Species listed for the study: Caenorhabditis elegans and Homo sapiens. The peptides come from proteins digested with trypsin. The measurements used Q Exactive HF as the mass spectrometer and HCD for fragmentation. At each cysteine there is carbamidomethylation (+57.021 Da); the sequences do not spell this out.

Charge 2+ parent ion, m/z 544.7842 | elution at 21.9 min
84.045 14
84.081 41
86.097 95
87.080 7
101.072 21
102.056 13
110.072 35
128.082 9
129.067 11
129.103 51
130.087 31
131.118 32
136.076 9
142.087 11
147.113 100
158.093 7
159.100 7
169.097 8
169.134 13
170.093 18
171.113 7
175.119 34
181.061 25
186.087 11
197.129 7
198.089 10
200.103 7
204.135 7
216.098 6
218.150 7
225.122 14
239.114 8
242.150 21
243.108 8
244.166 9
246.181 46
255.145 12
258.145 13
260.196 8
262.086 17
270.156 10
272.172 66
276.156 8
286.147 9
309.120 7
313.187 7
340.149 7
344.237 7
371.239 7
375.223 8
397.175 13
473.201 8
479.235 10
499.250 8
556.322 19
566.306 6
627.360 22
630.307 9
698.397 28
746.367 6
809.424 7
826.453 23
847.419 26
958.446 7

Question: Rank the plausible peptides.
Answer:
1. LQTNQEVEK (prob. 98%)

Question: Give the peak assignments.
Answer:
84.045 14 immonium E-18
84.081 41 immonium K-17
86.097 95 immonium L/I
87.080 7 ?
101.072 21 immonium Q
102.056 13 immonium E
110.072 35 ?
128.082 9 ?
129.067 11 ?
129.103 51 y_1-18
130.087 31 y_1-17
131.118 32 ?
136.076 9 ?
142.087 11 ?
147.113 100 y_1
158.093 7 ?
159.100 7 ?
169.097 8 ?
169.134 13 ?
170.093 18 ?
171.113 7 ?
175.119 34 ?
181.061 25 ?
186.087 11 ?
197.129 7 ?
198.089 10 ?
200.103 7 ?
204.135 7 ?
216.098 6 ?
218.150 7 ?
225.122 14 b_2-17
239.114 8 ?
242.150 21 b_2
243.108 8 ?
244.166 9 ?
246.181 46 ?
255.145 12 ?
258.145 13 y_2-18
260.196 8 ?
262.086 17 ?
270.156 10 ?
272.172 66 ?
276.156 8 y_2
286.147 9 ?
309.120 7 ?
313.187 7 ?
340.149 7 ?
344.237 7 ?
371.239 7 ?
375.223 8 y_3
397.175 13 ?
473.201 8 int. TNQE
479.235 10 y_8-18(2+)
499.250 8 ?
556.322 19 ?
566.306 6 ?
627.360 22 ?
630.307 9 ?
698.397 28 ?
746.367 6 y_6
809.424 7 ?
826.453 23 ?
847.419 26 y_7
958.446 7 y_8-17

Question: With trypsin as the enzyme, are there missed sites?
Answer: Zero.

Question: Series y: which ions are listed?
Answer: y1, y2, y3, y6 and y7.

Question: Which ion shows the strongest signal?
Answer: m/z 147.113 represents y_1, namely the last residue (K), charge 1+.